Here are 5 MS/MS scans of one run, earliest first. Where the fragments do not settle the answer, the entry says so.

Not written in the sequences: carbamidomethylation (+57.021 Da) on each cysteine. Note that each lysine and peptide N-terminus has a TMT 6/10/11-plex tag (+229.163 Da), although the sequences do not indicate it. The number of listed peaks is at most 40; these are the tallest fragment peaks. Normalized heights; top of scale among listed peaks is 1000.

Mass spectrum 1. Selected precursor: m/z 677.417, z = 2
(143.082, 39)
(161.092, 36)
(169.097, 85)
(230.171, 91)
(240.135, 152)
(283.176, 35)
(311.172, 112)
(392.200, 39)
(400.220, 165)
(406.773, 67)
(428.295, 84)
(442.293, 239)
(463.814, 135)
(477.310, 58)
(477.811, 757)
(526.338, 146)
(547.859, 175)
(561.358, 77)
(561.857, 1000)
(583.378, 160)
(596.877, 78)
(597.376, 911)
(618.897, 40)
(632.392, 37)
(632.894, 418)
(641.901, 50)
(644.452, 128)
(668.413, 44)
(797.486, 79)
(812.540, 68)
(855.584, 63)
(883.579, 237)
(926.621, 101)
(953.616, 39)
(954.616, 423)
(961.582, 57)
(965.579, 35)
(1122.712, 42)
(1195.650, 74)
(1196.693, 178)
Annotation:
y2 161.092
y5 400.220
b2 644.452
b4 812.540
b5 883.579
b5++ 442.293
b6 954.616
b6++ 477.811
b7++ 526.338
b8 1122.712
b8++ 561.857
b9++ 597.376
b10++ 632.894
y2-H2O 143.082
a5 855.584
a6 926.621
parent-H2O++ 668.413
internal PA 169.097
internal PAA 240.135
internal PAAA 311.172
cleaved tag 230.171
Leading candidate: GKPAAAPAAAA
Reliability: very high, 99%
Monoisotopic mass: 1352.8182 Da | Species: Chlamydomonas reinhardtii | Precursor neutral mass: 1352.819 Da

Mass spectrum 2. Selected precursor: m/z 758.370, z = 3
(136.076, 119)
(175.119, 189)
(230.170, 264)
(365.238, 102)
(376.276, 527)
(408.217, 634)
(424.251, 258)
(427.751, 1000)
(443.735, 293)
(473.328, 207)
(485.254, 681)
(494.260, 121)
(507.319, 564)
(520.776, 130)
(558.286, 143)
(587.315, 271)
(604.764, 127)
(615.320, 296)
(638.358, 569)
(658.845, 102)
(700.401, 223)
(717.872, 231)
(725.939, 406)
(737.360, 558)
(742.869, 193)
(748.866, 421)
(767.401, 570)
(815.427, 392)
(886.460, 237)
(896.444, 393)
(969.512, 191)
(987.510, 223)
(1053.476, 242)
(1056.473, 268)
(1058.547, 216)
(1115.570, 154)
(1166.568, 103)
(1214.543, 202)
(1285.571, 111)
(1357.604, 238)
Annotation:
y1 376.276
y2 507.319
y3 638.358
y4 767.401
y5 896.444
y6 1056.473
y8 1214.543
y9 1285.571
b2 424.251
b3 587.315
b4 700.401
b5 815.427
b5++ 408.217
b6 886.460
b6++ 443.735
b7 987.510
b7++ 494.260
b8 1058.547
b9 1115.570
b9++ 558.286
b7-H2O++ 485.254
b8-H2O++ 520.776
immonium Y 136.076
cleaved tag 230.170
Leading candidate: GHYLN[Deamidated]ATAGTCEEMMK selected as M+1
Reliability: high, 90%
Monoisotopic mass: 2271.0740 Da | Species: Chlamydomonas reinhardtii | Precursor neutral mass: 2272.088 Da (M+1 peak)

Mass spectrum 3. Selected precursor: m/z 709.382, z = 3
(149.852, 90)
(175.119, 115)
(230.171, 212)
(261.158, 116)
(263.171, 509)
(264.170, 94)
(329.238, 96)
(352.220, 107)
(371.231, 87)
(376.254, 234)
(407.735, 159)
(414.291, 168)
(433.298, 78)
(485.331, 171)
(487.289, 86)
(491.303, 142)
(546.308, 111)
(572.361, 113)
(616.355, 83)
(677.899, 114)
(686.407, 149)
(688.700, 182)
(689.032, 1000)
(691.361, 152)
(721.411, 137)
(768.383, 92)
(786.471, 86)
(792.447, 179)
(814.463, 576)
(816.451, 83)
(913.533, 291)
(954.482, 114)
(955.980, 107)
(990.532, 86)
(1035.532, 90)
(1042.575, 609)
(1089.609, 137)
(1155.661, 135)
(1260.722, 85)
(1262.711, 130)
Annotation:
y2 433.298
b2 414.291
b9++ 616.355
cleaved tag 230.171
Leading candidate: LAPHIQQVDMESN[Deamidated]GK
Reliability: very low, 15%
Also possible: M[Oxidation]GIRFLQAYTPGTRNR (very low, 15%); anything else (moderate, 70%)
The evidence is split between these peptides.
Precursor neutral mass: 2125.124 Da

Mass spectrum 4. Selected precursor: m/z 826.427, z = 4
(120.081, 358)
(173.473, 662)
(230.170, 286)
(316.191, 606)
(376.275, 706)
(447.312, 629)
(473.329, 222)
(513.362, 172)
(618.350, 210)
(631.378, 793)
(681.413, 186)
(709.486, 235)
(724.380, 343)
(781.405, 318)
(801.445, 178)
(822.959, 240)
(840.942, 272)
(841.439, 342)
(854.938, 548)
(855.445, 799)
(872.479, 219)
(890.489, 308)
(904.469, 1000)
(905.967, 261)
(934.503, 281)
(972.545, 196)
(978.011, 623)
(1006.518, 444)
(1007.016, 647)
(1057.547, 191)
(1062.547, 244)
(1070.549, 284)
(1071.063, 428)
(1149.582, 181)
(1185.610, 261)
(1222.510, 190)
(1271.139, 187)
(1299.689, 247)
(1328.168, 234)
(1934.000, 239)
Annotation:
y1 376.275
y2 447.312
y6 934.503
y8 1062.547
b9++ 618.350
b11++ 724.380
b12++ 781.405
b13++ 854.938
b14++ 904.469
b15++ 978.011
b16++ 1006.518
b17++ 1070.549
b19++ 1149.582
y3-H2O 631.378
immonium F 120.081
cleaved tag 230.170
b13++ isotope 855.445
b16++ isotope 1007.016
Leading candidate: SGPYGQIFRPDNFVFGQTGAGNNW[Oxidation]AK
Reliability: moderate, 70%
Also possible: anything else (very low, 30%)
Precursor neutral mass: 3301.679 Da

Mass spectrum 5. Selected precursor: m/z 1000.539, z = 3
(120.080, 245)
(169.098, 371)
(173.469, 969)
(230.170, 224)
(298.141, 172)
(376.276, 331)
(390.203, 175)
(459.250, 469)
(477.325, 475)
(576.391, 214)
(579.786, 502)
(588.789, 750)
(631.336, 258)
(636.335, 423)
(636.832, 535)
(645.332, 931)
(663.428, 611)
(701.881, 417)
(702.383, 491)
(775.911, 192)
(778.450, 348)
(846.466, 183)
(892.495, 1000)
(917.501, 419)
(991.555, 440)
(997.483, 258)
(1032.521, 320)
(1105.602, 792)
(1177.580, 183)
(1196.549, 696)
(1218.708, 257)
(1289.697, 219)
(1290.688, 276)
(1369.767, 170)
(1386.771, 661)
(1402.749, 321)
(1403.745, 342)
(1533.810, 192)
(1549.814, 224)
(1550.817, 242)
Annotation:
y1 376.276
y2 477.325
y3 576.391
y4 663.428
y5 778.450
y6 892.495
y7 991.555
y8 1105.602
y9 1218.708
y11 1386.771
y11-NH3 1369.767
immonium F 120.080
cleaved tag 230.170
Leading candidate: LYEM[Oxidation]QANGSLLFPAINVNDSVTK selected as M+1
Reliability: moderate, 80%
Also possible: LYEM[Oxidation]QAN[Deamidated]GSLLFPAINVNDSVTK (very low, 10%)
A deamidated peptide is hard to tell from a heavier isotope of the unmodified one.
Species: Chlamydomonas reinhardtii | Precursor neutral mass: 2998.595 Da (M+1 peak)

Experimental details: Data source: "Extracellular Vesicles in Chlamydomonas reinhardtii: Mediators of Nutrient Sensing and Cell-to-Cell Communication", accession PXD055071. Taxonomy: Chlamydomonas reinhardtii. Sample details: material: extracellular vesicles from culture medium. Digested with trypsin. The instrument was Orbitrap Fusion, and the fragmentation method was HCD.